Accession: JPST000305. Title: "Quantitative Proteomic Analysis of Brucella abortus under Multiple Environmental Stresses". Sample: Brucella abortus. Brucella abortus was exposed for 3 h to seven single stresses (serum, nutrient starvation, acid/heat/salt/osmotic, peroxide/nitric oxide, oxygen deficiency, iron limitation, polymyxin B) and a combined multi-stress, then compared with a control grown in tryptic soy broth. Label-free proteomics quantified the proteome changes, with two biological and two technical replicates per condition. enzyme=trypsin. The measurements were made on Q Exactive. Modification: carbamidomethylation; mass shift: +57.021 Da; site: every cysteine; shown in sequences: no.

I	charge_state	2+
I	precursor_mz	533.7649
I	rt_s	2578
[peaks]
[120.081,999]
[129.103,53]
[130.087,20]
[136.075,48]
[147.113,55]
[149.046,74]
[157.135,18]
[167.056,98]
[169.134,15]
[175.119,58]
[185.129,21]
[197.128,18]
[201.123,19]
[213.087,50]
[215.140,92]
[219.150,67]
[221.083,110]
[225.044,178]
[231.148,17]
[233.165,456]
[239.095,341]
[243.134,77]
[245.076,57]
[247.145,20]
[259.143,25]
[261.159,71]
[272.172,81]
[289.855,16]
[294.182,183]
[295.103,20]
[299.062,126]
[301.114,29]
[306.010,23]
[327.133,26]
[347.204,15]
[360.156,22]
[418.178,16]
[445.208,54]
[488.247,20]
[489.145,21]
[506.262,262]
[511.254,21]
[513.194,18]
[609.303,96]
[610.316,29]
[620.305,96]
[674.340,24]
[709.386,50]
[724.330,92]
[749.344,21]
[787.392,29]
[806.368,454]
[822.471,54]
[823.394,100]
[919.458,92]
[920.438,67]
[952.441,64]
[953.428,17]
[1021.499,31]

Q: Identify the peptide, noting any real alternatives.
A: FLGENPDFK, 99%

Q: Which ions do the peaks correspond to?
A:
| m/z | ion |
|---|---|
| 120.08 | imm. F |
| 233.17 | a2 |
| 806.37 | y7 |
| 506.26 | y4 |
| 294.18 | y2 |
| 620.31 | y5 |
| 919.46 | y8 |
| 261.16 | b2 |
| 147.11 | y1 |
| 129.10 | y1-H2O |
| 213.09 | internal PD |
| 301.11 | internal GEN |
| 327.13 | internal NPD |
| 360.16 | internal PDF |
| 749.34 | y6 |
| 488.25 | y4-H2O |
| 130.09 | y1-NH3 |

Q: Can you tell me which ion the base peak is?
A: At m/z 120.081: imm. F, corresponding to the immonium ion of phenylalanine.

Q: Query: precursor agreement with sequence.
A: The calculated m/z comes out at 533.7638, for an error of +2.0 ppm.